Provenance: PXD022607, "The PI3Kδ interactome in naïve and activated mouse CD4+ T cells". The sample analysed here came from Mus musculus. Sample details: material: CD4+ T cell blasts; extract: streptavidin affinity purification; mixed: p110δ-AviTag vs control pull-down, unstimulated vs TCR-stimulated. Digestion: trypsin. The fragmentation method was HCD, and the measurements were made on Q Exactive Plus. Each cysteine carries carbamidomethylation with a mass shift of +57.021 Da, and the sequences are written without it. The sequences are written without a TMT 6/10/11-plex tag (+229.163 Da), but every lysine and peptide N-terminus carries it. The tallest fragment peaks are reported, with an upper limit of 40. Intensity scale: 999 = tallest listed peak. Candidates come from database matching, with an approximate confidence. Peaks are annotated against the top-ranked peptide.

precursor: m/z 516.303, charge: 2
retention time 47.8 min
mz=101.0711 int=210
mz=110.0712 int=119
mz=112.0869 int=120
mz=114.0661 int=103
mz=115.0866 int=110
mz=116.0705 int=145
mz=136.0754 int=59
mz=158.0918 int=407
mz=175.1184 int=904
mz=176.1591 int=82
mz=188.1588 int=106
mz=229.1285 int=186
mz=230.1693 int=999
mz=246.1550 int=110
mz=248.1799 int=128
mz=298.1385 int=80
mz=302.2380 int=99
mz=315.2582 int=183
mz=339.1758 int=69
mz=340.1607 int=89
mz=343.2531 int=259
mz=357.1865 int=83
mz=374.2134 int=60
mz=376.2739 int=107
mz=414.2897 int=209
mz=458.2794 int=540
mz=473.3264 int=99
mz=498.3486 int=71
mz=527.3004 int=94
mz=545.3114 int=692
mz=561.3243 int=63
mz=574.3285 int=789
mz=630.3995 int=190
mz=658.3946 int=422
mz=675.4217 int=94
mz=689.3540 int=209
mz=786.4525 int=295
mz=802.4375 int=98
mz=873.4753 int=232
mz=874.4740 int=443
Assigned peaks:
  175.12 y1
  246.16 y2
  374.21 y3
  574.33 y5
  689.35 y6
  343.25 b1
  458.28 b2
  545.31 b3
  658.39 b4
  786.45 b5
  158.09 y1-NH3
  229.13 y2-NH3
  357.19 y3-NH3
  527.30 b3-H2O
  315.26 a1
  630.40 a4
  101.07 Q immonium
  112.09 R-NH3 immonium
  230.17 tag ion
Proposed peptides:
* LDSLQAR (99%)
Chemical formula: C41[13C]4H79N12[15N]O14; Calculated monoisotopic mass: 1030.5974 Da; Share of listed intensity explained: 72%; Cleavages seen: 6 of 6; Protein: Microtubule-actin cross-linking factor 1, isoforms 6/7 (Macf1, Q69ZZ9); Taxon: Mus musculus; Precursor neutral mass: 1030.591 Da; Residues whose order the peaks leave open: none